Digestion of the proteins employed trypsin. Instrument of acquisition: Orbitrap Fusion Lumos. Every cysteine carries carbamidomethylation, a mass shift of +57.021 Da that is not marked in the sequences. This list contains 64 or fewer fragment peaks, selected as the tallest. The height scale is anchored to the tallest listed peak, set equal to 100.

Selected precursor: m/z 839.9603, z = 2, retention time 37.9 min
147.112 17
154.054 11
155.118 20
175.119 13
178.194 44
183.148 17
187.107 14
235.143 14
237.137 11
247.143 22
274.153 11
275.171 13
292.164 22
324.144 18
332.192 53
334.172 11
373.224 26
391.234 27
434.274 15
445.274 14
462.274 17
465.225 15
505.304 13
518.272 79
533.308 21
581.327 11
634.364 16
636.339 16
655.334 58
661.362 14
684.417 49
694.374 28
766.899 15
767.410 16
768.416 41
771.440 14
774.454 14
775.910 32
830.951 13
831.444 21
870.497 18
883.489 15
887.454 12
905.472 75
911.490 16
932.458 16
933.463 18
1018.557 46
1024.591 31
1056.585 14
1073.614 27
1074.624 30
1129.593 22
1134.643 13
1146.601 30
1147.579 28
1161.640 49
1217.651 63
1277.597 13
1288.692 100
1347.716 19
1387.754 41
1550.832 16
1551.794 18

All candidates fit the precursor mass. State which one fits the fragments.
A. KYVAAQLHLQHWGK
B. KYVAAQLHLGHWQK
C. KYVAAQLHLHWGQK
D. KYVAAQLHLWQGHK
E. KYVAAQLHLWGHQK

Choice C, KYVAAQLHLHWGQK. How many b and y ions does each candidate match? 20 for A, 21 for B, 26 for C, 20 for D and 21 for E.

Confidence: 0.99
Fragment annotation: 147.112 (y1); 274.153 (b2-18); 275.171 (y2); 292.164 (b2); 324.144 (int HW); 332.192 (y3); 373.224 (b3-18); 391.234 (b3); 434.274 (a4); 462.274 (b4); 518.272 (y4); 533.308 (b5); 581.327 (b10^2+); 636.339 (y11-17^2+); 655.334 (y5); 661.362 (b6); 694.374 (y12^2+); 766.899 (b13^2+); 767.410 (y13-17^2+); 768.416 (y6); 774.454 (b7); 775.910 (y13^2+); 830.951 (p-18^2+); 831.444 (p-17^2+); 905.472 (y7); 1018.557 (y8); 1024.591 (b9); 1129.593 (y9-17); 1146.601 (y9); 1161.640 (b10); 1217.651 (y10); 1288.692 (y11); 1347.716 (b11); 1387.754 (y12); 1550.832 (y13)